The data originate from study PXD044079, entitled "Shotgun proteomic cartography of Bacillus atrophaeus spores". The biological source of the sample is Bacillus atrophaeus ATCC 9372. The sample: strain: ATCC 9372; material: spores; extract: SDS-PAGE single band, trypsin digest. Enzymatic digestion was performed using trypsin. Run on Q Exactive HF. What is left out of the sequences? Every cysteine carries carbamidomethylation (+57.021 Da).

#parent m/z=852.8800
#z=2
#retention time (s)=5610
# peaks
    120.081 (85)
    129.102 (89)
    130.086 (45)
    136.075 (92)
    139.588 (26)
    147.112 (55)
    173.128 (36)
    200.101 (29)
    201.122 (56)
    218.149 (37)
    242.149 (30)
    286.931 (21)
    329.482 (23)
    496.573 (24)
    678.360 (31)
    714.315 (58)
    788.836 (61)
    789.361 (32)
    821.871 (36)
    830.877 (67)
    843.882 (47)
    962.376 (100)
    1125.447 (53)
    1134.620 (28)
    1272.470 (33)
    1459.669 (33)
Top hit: [Gln->pyro-Glu]-QRSESFEDYFSQAK
Match confidence: 90%
Modified residues: cyclisation to pyroglutamate on the N-terminus
Monoisotopic mass: 1703.7427 Da
Precursor error: +1.6 ppm
Intensity explained: 59%
From protein: Catalase (BATR1942_17545, A0ABM5M350)
Position in protein: 445-458
Taxon: Bacillus atrophaeus
Fragment matches: 120.08 immonium F; 129.10 y1-H2O; 130.09 y1-NH3; 136.08 immonium Y; 147.11 y1; 201.12 y2-NH3; 218.15 y2; 788.84 y13-NH3^2; 843.88 precursor-H2O^2; 962.38 b8; 1125.45 b9